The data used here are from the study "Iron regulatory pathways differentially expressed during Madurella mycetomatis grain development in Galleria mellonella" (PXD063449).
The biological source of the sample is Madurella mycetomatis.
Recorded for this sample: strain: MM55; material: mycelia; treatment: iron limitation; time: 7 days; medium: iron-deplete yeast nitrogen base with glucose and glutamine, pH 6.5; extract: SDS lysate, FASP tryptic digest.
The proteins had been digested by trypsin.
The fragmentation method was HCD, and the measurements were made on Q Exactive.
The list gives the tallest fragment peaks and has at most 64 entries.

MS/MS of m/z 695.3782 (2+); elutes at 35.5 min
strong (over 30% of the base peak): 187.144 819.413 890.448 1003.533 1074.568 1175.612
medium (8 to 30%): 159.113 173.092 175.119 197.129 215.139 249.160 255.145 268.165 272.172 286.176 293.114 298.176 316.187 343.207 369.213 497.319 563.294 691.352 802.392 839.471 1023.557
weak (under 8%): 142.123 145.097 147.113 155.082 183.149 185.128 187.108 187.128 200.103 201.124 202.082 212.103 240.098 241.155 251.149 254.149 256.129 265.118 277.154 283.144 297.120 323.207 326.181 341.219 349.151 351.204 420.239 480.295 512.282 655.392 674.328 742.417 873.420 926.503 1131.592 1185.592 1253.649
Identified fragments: y1 175.119; y2 272.172; y3 343.207; y5 563.294; y6 691.352; y7 819.413; y8 890.448; y9 1003.533; y10 1074.568; y11 1175.612; b2 215.139; b3 316.187; y2-NH3 255.145; y3-NH3 326.181; y6-NH3 674.328; y7-NH3 802.392; y8-NH3 873.420; b2-H2O 197.129; b3-H2O 298.176; b4-H2O 369.213; a2 187.144; int. TA-CO 145.097; int. TA-H2O 155.082; int. TA 173.092; int. AL 185.128; int. AQ 200.103; int. LTA-H2O 268.165; int. LTA 286.176; int. QGY 349.151
Match: TLTALAQQGYAPR
Conf.: very high, 99%
Mods: none | Precursor error: +0.5 ppm | Share of listed intensity explained: 72% | Bond coverage: 10 of 12 | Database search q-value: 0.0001 | Organism: Madurella mycetomatis | Neutral mass: 1388.742 Da